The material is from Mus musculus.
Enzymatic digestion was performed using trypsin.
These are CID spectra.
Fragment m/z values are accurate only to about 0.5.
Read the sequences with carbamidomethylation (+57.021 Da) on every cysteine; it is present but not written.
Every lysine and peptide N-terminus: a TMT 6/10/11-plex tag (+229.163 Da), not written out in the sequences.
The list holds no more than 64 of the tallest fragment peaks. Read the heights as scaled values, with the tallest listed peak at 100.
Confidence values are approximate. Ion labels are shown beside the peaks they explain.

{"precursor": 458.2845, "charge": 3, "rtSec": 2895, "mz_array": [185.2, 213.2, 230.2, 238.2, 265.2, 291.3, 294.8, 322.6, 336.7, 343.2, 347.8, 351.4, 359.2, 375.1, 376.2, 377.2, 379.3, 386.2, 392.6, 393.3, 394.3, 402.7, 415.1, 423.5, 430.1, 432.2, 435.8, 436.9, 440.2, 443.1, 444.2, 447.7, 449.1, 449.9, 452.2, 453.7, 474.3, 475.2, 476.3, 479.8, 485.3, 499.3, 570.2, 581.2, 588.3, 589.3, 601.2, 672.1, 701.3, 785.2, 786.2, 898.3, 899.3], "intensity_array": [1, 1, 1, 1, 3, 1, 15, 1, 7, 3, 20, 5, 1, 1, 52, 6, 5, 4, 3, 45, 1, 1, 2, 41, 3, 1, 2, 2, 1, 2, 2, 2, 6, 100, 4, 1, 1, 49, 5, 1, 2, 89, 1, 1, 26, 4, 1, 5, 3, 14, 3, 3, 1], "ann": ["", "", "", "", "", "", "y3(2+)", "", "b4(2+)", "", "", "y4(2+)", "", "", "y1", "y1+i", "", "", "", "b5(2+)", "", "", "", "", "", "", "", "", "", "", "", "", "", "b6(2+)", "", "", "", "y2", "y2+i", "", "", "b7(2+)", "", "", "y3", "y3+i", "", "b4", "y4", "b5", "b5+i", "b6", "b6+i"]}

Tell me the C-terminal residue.
Lysine, K.

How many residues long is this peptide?
The peptide is 8 residues long.

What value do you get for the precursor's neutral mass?
It is 1371.832 Da, since (m/z − 1.00728) × 3 gives that value.

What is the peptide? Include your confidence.
GQPCILVK
Assignment confidence: 99%
Not ruled out: n/a

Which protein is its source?
Sodium/potassium-transporting ATPase subunit beta-3 (Atp1b3, P97370), residues 167 to 174.